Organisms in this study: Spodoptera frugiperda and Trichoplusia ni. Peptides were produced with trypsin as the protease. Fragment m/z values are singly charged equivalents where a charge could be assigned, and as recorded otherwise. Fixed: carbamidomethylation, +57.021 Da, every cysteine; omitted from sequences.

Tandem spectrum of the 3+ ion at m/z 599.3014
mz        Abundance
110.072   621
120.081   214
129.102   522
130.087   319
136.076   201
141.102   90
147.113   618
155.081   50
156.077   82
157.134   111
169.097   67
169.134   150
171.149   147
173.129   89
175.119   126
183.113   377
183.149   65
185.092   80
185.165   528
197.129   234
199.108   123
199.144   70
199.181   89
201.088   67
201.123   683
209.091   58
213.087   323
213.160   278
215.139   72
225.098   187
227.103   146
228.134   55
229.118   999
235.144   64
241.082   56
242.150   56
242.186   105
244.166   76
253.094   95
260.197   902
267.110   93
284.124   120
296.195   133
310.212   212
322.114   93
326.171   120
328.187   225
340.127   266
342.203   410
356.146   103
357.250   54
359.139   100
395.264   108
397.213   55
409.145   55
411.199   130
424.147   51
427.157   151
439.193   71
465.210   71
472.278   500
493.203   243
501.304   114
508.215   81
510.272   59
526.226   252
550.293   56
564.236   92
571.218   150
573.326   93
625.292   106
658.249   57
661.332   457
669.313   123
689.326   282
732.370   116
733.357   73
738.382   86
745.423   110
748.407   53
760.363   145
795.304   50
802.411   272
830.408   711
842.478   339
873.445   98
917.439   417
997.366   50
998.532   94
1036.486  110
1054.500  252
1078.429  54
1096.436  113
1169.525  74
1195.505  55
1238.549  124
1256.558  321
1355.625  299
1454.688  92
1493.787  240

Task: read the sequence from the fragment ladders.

The precursor has m/z 599.3014 and charge 3+, which gives a neutral mass of 1794.882 Da.

In the y series, reading runs from the C-terminus and begins at water plus a proton (19.018):
y1 147.113: +128.095 = K
y2 260.197: +113.084 = L/I
y4 472.278: +212.081 = perhaps D + P (order unknown)
y5 573.326: +101.048 = T
y6 733.357: +160.031 = C(+57.02)
y7 830.408: +97.051 = P
y8 917.439: +87.031 = S
y9 1054.500: +137.061 = H
y10 1169.525: +115.025 = D
y11 1256.558: +87.033 = S
y12 1355.625: +99.067 = V
y13 1454.688: +99.063 = V
How far from the last y ion to MH+? 341.20 = a gap, left open

The b-ion series, read from the N-terminus, with a start of 1.007 (one proton):
b2 229.118: +228.111 = perhaps D + L/I, or E + V, or M + P (order unknown)
b3 342.203: +113.085 = L/I

That gives <gap 228.111>LVVSDHSPCT<gap 212.081>LK; these steps do not settle the rest. I and L are not distinguished.

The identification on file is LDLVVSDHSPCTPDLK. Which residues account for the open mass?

228.111: LD, 228.111 by calculation
212.081: PD, 212.080 by calculation
The peptide's calculated mass is 1794.882 Da.

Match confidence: near certain, 99%
Assigned peaks: [(147.113, "y1"), (260.197, "y2"), (472.278, "y4"), (573.326, "y5"), (733.357, "y6"), (830.408, "y7"), (917.439, "y8"), (1054.500, "y9"), (1169.525, "y10"), (1256.558, "y11"), (1355.625, "y12"), (1454.688, "y13"), (229.118, "b2"), (342.203, "b3"), (129.102, "y1-18"), (130.087, "y1-17"), (242.186, "y2-18"), (1036.486, "y9-18"), (1238.549, "y11-18"), (669.313, "y12-18(2+)"), (201.123, "a2"), (171.149, "internal-VV-28"), (185.092, "internal-SP"), (185.165, "internal-LV-28"), (199.108, "internal-TP"), (199.144, "internal-VV"), (213.087, "internal-PD"), (213.160, "internal-LV"), (225.098, "internal-HS"), (253.094, "internal-DH"), (322.114, "internal-SDH-18"), (326.171, "internal-PDL"), (328.187, "internal-DLV"), (340.127, "internal-SDH"), (359.139, "internal-PCT"), (427.157, "internal-SDHS"), (439.193, "internal-VSDH"), (571.218, "internal-PCTPD"), (110.072, "imm(H)")]